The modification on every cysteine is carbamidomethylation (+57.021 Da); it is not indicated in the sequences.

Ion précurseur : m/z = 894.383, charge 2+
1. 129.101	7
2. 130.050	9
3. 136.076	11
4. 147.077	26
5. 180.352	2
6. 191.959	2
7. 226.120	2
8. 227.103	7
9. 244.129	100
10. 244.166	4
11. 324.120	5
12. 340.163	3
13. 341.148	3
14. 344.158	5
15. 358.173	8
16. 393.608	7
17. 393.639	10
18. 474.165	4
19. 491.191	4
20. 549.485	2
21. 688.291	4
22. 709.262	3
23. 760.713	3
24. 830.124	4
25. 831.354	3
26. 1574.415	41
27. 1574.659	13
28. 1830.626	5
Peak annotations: y1 at 147.077 | y2 at 244.129 | y3 at 358.173 | b3 at 344.158 | b4 at 491.191 | y1-17 at 130.050 | y2-18 at 226.120 | y2-17 at 227.103 | y3-18 at 340.163 | y3-17 at 341.148 | b4-17 at 474.165 | Y immonium at 136.076
Peptide: TNQM[Oxidation]PTYENTAYNPQ, 90%
Share of listed intensity explained: 62% | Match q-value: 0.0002 | Protein: Putative marvel-containing potential lipid raft-associated protein (G4VK94) | Protein positions: 153-167 | Measured neutral mass: 1786.751 Da | Order taken from the database: T1-Q3, P5-Y12

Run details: Biological source: Schistosoma mansoni. Conditions of this sample: material: esophageal fragment; time: adult, 45 days after mouse infection. Proteolytic enzyme: trypsin.